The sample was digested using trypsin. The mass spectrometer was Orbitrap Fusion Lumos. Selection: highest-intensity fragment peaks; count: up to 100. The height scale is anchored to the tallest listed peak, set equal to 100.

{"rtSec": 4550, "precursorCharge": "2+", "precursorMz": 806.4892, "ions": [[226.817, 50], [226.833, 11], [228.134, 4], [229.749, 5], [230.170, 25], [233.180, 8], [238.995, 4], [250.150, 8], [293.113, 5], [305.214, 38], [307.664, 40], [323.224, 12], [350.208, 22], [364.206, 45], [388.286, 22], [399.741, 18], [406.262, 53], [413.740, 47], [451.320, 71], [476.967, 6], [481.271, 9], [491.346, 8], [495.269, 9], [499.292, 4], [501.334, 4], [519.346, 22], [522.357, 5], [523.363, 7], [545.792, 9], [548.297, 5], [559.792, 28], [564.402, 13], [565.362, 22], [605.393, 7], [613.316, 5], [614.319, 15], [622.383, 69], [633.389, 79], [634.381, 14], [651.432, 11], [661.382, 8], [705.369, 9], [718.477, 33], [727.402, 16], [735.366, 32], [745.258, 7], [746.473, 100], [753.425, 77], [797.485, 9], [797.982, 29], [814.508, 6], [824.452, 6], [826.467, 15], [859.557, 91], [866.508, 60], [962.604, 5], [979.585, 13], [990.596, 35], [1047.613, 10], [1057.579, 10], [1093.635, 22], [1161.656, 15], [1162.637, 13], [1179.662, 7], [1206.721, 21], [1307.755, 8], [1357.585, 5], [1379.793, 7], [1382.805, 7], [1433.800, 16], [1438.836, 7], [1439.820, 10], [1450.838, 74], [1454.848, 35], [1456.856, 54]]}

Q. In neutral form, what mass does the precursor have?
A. By the relation M = (m/z − 1.00728) × 2, M is 1610.964 Da.

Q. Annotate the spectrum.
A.
- b4, 746.47
- b5, 859.56
- b3, 633.39
- y4, 753.43
- y1, 451.32
- y3, 622.38
- y5, 866.51
- b1, 406.26
- tag ion, 305.21
- b6, 990.60
- a4, 718.48
- parent-17^2, 797.98
- y2, 565.36
- b2, 519.35
- y7, 1093.64
- y8, 1206.72
- b8, 1161.66
- y6, 979.59
- b7, 1047.61
- parent-18^2, 797.49
- a2, 491.35
- a3, 605.39
- a6, 962.60
- b2-18, 501.33
- LN internal, 228.13

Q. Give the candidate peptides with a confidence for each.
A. (+304.21)-TLNIIMGNK(+304.21) 0.99

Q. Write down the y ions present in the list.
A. y1, y2, y3, y4, y5, y6, y7 and y8.

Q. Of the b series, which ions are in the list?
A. b1, b2, b3, b4, b5, b6, b7 and b8.

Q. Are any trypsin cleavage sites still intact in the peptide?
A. Count: 0.

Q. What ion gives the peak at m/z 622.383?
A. At m/z 622.383 the ion is y3, which denotes the last 3 residues (GNK), charge 1+.